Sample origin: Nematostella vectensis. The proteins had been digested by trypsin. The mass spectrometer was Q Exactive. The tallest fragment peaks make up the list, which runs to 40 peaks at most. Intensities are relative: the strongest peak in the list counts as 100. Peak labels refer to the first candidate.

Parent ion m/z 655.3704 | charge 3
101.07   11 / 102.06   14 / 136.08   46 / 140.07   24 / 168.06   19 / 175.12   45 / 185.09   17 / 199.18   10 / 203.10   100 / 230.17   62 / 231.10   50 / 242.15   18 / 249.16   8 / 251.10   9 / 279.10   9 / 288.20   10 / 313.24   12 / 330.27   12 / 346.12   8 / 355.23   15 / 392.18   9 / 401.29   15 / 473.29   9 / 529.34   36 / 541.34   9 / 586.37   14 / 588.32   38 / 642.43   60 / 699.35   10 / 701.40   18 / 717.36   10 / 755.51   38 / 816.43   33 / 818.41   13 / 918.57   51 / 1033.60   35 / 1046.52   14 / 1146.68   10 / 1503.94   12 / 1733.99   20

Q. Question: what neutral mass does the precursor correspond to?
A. Take the m/z, subtract 1.00728, multiply what remains by 3, and you get 1963.089 Da.

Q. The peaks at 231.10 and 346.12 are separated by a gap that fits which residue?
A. The spacing of 115.02 matches aspartate (D), whose residue mass is 115.03.

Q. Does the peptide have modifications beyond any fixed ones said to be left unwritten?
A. Yes: a TMT 6/10/11-plex tag on K5.

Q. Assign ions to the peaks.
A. 175.12 y1, 288.20 y2, 401.29 y3, 529.34 y4, 642.43 y5, 755.51 y6, 918.57 y7, 1033.60 y8, 1146.68 y9, 1503.94 y10, 1733.99 y12, 231.10 b2, 346.12 b3, 818.41 b5, 1046.52 b7, 203.10 a2, 242.15 internal IQ, 251.10 internal DY-CO, 279.10 internal DY, 355.23 internal LIQ, 392.18 internal LDY, 473.29 internal DK[+229.1629], 586.37 internal DK[+229.1629]L, 588.32 internal DDK[+229.1629], 701.40 internal DDK[+229.1629]L, 717.36 internal EDDK[+229.1629], 101.07 Q immonium, 102.06 E immonium, 136.08 Y immonium, 230.17 whole tag

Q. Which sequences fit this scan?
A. TEDDK[+229.1629]LDYLIQLIR (0.99)

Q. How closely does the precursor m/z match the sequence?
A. Using the theoretical m/z of 655.3682, one obtains an error of +3.3 ppm.

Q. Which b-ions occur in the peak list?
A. b2, b3, b5 and b7.